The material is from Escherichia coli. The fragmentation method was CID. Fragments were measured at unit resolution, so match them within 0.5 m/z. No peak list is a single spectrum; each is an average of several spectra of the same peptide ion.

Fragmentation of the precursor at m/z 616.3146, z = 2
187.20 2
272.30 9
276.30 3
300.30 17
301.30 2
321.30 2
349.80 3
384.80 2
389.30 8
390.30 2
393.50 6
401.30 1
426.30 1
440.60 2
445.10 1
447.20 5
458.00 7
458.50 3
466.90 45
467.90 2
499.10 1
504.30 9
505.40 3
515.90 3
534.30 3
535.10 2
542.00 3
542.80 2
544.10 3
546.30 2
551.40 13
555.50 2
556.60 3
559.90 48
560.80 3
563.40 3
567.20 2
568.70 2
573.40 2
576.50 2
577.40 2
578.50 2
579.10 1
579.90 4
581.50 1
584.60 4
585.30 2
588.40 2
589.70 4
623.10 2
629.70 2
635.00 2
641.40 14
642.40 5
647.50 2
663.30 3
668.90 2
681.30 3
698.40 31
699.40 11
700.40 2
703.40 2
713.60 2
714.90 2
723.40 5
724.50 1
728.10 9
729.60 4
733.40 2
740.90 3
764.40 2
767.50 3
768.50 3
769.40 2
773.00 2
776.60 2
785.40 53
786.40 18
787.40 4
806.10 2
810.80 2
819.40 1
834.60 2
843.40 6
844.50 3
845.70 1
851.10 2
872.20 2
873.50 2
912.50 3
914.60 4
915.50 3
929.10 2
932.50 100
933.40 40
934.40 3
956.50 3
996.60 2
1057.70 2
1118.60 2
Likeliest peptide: IWFSGHDITR 99%
Modifications: none
Elemental formula: C57H82N16O15
Theoretical neutral mass: 1230.6146 Da
Share of listed intensity explained: 70%
Species: Escherichia coli
Order not shown by the fragments: T9-R10
Labelled peaks: y2+ (276.30), y3+ (389.30), y4+ (504.30), y5+ (641.40), y5++ (321.30), y6+ (698.40), y6++ (349.80), y7+ (785.40), y8+ (932.50), y8++ (466.90), y9+ (1118.60), y9++ (559.90), b2+ (300.30), b3+ (447.20), b4+ (534.30), b7+ (843.40), b8+ (956.50), y7-H2O+ (767.50), a2+ (272.30), y3+ M+1 (390.30), y4+ M+1 (505.40), y5+ M+1 (642.40), y6+ M+1 (699.40), y7+ M+1 (786.40), b7+ M+1 (844.50), y8+ M+1 (933.40)